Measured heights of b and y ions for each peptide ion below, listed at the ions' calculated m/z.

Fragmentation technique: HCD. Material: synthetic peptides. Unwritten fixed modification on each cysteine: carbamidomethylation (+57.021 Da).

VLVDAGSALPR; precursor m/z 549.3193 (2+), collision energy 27
(175.119 1.0) "y1"|(213.160 100.0) "b2"|(272.172 14.0) "y2"|(312.228 10.0) "b3"|(385.256 6.0) "y3"
(427.255 6.0) "b4"|(443.243 9.0) "y9(2+)"|(456.293 7.0) "y4"|(498.292 4.0) "b5"|(499.785 4.0) "y10(2+)"
(543.325 9.0) "y5"|(600.346 39.0) "y6"|(671.383 28.0) "y7"|(786.410 60.0) "y8"|(885.479 62.0) "y9"
(998.563 4.0) "y10"

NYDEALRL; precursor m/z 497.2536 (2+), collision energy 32
(132.102 3.0) "y1"|(278.114 8.0) "b2"|(288.203 8.0) "y2"|(393.140 3.0) "b3"|(401.287 13.0) "y3"
(440.232 1.0) "y7(2+)"|(472.324 24.0) "y4"|(601.367 42.0) "y5"|(716.394 100.0) "y6"|(879.457 10.0) "y7"

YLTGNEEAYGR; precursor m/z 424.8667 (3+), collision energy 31
(175.119 34.0) "y1"|(198.106 8.0) "y3(2+)"|(232.140 50.0) "y2"|(277.155 6.0) "b2"|(395.204 92.0) "y3"
(435.224 4.0) "b4"|(466.241 100.0) "y4"|(595.283 17.0) "y5"|(724.326 3.0) "y6"

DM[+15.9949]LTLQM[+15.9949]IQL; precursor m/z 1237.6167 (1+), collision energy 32
(260.160 18.6) "y2"|(263.070 100.0) "b2"|(376.154 41.2) "b3"|(477.201 61.9) "b4"|(590.285 21.7) "b5"
(718.344 19.6) "b6"|(865.379 35.1) "b7"

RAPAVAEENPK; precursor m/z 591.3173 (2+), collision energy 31
(147.113 21.0) "y1"|(228.146 5.0) "b2"|(244.166 95.0) "y2"|(358.208 19.0) "y3"|(396.235 6.0) "b4"
(412.717 3.0) "b8(2+)"|(477.748 4.0) "y9(2+)"|(487.251 14.0) "y4"|(495.304 18.0) "b5"|(566.341 12.0) "b6"
(687.331 6.0) "y6"|(695.383 30.0) "b7"|(824.426 41.0) "b8"|(938.469 100.0) "b9"|(954.489 6.0) "y9"

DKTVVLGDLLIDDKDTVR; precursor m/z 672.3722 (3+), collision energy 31
(175.119 23.0) "y1"|(244.129 60.9) "b2"|(274.187 3.4) "y2"|(309.682 4.6) "y5(2+)"|(345.177 26.4) "b3"
(357.213 11.5) "b7(2+)"|(367.196 18.4) "y6(2+)"|(375.235 27.6) "y3"|(424.709 8.0) "y7(2+)"|(444.245 16.1) "b4"
(481.251 19.5) "y8(2+)"|(490.262 18.4) "y4"|(537.793 14.9) "y9(2+)"|(543.314 11.5) "b5"|(594.335 16.1) "y10(2+)"
(618.357 26.4) "y5"|(651.849 8.0) "y11(2+)"|(656.398 6.9) "b6"|(680.359 50.6) "y12(2+)"|(713.419 4.6) "b7"
(733.384 34.5) "y6"|(736.901 83.9) "y13(2+)"|(786.436 81.6) "y14(2+)"|(828.446 21.8) "b8"|(835.970 43.7) "y15(2+)"
(848.411 97.7) "y7"|(886.494 54.0) "y16(2+)"|(941.530 19.5) "b9"|(961.495 100.0) "y8"|(1054.614 8.0) "b10"
(1074.579 47.1) "y9"|(1187.663 16.1) "y10"|(1302.690 8.0) "y11"|(1359.711 31.0) "y12"|(1472.796 14.9) "y13"
(1571.864 4.6) "y14"

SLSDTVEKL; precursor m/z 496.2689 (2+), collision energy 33
(132.102 6.0) "y1"|(201.123 52.0) "b2"|(260.197 35.0) "y2"|(288.155 5.0) "b3"|(389.239 21.0) "y3"
(403.182 11.0) "b4"|(488.308 8.0) "y4"|(504.230 4.0) "b5"|(589.356 18.0) "y5"|(704.383 12.0) "y6"
(791.415 100.0) "y7"|(904.499 2.0) "y8"

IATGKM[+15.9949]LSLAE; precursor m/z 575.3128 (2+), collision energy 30
(148.060 71.0) "y1"|(185.128 56.0) "b2"|(219.098 100.0) "y2"|(286.176 7.0) "b3"|(332.182 7.0) "y3"
(366.210 2.0) "b7(2+)"|(409.726 23.0) "b8(2+)"|(419.214 4.0) "y4"|(466.268 6.0) "b9(2+)"|(483.252 14.0) "y9(2+)"
(501.786 4.0) "b10(2+)"|(518.771 1.0) "y10(2+)"|(618.328 10.0) "b6"|(731.412 14.0) "b7"|(807.428 3.0) "y7"
(818.444 49.0) "b8"|(864.450 10.0) "y8"|(931.528 25.0) "b9"|(965.497 29.0) "y9"|(1002.565 10.0) "b10"
(1036.534 12.0) "y10"

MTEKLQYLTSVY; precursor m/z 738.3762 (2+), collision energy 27
(182.081 70.9) "y1"|(233.095 29.0) "b2"|(281.150 70.9) "y2"|(362.138 9.7) "b3"|(368.182 14.5) "y3"
(447.723 45.2) "b7(2+)"|(469.229 16.1) "y4"|(504.265 95.2) "b8(2+)"|(554.789 35.5) "b9(2+)"|(557.811 4.8) "y9(2+)"
(582.313 9.7) "y5"|(598.305 19.4) "b10(2+)"|(603.317 30.6) "b5"|(731.376 59.7) "b6"|(745.377 4.8) "y6"
(894.439 100.0) "b7"|(1007.523 85.5) "b8"|(1108.571 37.1) "b9"|(1195.603 56.4) "b10"|(1243.657 9.7) "y10"
(1294.671 12.9) "b11"|(1344.705 6.5) "y11"

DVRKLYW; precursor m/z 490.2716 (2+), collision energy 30
(205.097 81.6) "y1"|(215.103 2.3) "b2"|(306.695 5.7) "b5(2+)"|(368.160 42.5) "y2"|(371.204 6.9) "b3"
(383.224 3.4) "y5(2+)"|(388.227 33.3) "b6(2+)"|(432.758 100.0) "y6(2+)"|(499.299 18.4) "b4"|(609.340 3.4) "y4"
(612.383 54.0) "b5"|(765.441 10.3) "y5"|(775.446 87.4) "b6"